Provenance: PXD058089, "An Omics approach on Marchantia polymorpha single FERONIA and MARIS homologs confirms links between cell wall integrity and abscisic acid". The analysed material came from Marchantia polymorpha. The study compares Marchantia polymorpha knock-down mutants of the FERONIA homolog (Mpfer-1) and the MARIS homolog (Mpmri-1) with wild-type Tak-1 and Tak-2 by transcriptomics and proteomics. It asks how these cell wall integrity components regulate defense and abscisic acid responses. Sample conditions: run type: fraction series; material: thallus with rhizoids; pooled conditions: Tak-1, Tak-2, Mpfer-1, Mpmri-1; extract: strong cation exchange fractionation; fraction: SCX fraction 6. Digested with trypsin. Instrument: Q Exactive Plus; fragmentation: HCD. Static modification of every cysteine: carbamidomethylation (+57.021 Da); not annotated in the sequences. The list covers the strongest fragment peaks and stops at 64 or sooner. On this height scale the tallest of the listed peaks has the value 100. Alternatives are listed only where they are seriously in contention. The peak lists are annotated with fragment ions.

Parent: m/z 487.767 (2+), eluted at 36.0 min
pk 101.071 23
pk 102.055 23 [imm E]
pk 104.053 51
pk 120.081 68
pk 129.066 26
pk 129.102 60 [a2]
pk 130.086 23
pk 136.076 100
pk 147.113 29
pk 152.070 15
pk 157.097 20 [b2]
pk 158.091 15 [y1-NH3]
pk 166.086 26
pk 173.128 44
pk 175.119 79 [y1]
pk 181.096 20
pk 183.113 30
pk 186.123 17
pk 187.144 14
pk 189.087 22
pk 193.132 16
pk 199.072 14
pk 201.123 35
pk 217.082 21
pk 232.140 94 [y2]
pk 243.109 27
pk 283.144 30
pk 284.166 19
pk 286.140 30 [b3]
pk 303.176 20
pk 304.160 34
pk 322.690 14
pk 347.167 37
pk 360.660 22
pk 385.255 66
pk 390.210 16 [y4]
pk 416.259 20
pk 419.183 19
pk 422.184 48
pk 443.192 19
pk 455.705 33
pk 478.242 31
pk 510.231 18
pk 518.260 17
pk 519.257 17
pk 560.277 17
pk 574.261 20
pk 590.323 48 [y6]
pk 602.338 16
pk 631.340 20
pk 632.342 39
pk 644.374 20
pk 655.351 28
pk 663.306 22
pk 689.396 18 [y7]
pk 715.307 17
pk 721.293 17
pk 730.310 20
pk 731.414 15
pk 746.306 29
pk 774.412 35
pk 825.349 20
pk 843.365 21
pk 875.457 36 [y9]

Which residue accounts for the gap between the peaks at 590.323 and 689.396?
The gap amounts to 99.073; the matching residue is valine (V) at residue mass 99.068.

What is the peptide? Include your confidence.
VGEVSLASGR 0.99

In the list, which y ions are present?
y1, y2, y4, y6, y7 and y9.

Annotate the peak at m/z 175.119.
mz=175.119; ion=y1; description=the last residue (R), charge 1+

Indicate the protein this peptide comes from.
EngC GTPase domain-containing protein (AXG93_702s1230, A0A176W965), residues 411 to 420.

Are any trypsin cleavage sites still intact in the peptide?
No.